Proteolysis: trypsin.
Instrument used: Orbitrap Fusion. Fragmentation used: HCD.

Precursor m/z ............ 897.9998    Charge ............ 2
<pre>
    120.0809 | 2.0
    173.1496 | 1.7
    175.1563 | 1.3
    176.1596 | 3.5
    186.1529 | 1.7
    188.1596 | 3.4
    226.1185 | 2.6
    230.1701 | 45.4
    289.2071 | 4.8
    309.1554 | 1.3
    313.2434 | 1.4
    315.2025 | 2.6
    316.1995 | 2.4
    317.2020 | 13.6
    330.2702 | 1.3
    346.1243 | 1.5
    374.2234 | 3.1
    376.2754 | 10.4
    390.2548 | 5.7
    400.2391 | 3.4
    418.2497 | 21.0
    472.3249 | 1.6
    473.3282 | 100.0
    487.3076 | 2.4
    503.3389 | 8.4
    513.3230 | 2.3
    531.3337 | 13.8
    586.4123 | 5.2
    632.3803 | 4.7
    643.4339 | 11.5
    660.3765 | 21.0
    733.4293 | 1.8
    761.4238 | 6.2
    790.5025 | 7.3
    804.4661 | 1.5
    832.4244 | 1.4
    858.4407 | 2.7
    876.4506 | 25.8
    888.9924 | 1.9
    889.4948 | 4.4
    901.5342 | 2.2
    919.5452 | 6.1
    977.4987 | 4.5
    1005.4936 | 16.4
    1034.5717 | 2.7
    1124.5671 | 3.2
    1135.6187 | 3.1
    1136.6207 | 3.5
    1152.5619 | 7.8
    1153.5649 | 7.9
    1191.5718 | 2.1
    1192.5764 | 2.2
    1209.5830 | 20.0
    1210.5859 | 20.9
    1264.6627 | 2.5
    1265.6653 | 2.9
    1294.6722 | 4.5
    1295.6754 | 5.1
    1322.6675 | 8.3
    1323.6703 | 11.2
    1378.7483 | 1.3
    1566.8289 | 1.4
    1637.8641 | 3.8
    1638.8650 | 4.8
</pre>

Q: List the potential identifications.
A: [TMT6plex]-STIETDEFGLPK[TMT6plex]
Assignment confidence: near certain
Other contenders: none

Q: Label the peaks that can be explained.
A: 120.0809 imm F, 230.1701 cleaved tag, 289.2071 a1, 317.2020 b1, 346.1243 internal-ETD, 376.2754 y1, 390.2548 a2, 400.2391 b2-H2O, 418.2497 b2, 473.3282 y2, 503.3389 a3, 513.3230 b3-H2O, 531.3337 b3, 586.4123 y3, 632.3803 a4, 643.4339 y4, 660.3765 b4, 733.4293 a5, 761.4238 b5, 790.5025 y5, 858.4407 b6-H2O, 876.4506 b6, 888.9924 precursor-H2O++, 901.5342 y6-H2O, 919.5452 y6, 977.4987 a7, 1005.4936 b7, 1034.5717 y7, 1124.5671 a8, 1135.6187 y8, 1136.6207 y8 13C, 1152.5619 b8, 1153.5649 b8 13C, 1191.5718 b9-H2O, 1192.5764 b9-H2O 13C, 1209.5830 b9, 1210.5859 b9 13C, 1264.6627 y9, 1265.6653 y9 13C, 1294.6722 a10, 1295.6754 a10 13C, 1322.6675 b10, 1323.6703 b10 13C